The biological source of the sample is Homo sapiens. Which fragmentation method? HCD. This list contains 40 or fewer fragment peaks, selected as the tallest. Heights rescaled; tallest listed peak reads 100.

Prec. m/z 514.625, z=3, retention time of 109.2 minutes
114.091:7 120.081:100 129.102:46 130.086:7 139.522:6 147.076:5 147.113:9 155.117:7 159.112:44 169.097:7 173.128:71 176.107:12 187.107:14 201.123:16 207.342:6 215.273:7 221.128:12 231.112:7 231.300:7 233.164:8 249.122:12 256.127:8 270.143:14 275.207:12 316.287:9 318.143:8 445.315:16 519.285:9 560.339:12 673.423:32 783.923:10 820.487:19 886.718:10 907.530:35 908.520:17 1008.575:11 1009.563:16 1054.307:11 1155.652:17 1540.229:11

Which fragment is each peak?
- y1, 147.113
- y2, 275.207
- y4, 445.315
- y5, 560.339
- y6, 673.423
- y7, 820.487
- y8, 907.530
- y9, 1008.575
- y10, 1155.652
- b2, 187.107
- y1-H2O, 129.102
- y1-NH3, 130.086
- b2-H2O, 169.097
- b3-H2O, 256.127
- a2, 159.112
- int SI-CO, 173.128
- int SI, 201.123
- int FT-CO, 221.128
- int FT-H2O, 231.112
- int FT, 249.122
- F immonium, 120.081

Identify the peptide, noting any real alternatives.
VSSIFTSFLDGLKK
How sure: 99%

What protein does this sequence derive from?
Alkyldihydroxyacetonephosphate synthase, peroxisomal (AGPS, O00116), residues 436 to 449.